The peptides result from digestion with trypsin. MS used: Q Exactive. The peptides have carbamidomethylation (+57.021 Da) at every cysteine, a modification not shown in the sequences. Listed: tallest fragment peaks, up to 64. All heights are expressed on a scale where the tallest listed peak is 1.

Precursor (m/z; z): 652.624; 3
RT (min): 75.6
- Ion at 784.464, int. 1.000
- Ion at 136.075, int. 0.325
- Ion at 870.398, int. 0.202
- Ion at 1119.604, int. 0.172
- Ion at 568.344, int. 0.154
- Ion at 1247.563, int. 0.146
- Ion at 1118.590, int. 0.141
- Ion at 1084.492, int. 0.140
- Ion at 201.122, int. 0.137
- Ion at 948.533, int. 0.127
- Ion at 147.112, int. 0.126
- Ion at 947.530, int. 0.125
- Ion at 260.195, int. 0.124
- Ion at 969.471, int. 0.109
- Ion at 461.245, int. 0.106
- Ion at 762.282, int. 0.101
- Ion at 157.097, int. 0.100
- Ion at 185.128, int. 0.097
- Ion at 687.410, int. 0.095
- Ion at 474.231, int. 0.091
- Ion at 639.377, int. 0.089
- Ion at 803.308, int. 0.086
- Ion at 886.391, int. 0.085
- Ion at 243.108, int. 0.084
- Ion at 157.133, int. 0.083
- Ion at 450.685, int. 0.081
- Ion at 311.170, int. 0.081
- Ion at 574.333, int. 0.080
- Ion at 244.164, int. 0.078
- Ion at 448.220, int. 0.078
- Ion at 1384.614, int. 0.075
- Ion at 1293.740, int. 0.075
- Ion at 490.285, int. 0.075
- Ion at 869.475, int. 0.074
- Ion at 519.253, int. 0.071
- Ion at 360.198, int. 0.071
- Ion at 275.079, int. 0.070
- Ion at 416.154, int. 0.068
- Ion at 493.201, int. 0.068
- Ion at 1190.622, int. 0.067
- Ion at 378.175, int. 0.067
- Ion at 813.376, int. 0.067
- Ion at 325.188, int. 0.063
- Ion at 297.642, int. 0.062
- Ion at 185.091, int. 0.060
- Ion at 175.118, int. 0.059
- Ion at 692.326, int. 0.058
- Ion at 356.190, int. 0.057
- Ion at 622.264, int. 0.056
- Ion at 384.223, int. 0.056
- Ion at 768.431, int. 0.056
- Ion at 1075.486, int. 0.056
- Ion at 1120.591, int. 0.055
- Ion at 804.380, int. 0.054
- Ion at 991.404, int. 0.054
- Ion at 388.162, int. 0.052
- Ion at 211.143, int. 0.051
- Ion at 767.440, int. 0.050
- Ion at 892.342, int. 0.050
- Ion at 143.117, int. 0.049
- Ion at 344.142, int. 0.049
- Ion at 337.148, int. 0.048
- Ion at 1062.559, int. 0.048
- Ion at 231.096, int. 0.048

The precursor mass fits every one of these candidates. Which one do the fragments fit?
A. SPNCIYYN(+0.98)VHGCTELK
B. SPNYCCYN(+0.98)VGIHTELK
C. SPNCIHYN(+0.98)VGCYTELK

C; SPNCIHYN(+0.98)VGCYTELK. For the b and y ions, the match counts are 6 for A, 5 for B and 11 for C.

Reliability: 98%
Peak identities: 136.075 -> immonium Y, 147.112 -> y1, 157.097 -> a2, 185.091 -> b2, 260.195 -> y2, 388.162 -> internal-NCI, 416.154 -> internal-HYN(+0.98), 490.285 -> y4, 813.376 -> y6, 870.398 -> y7, 886.391 -> y14^2+, 969.471 -> y8, 1084.492 -> y9, 1247.563 -> y10, 1384.614 -> y11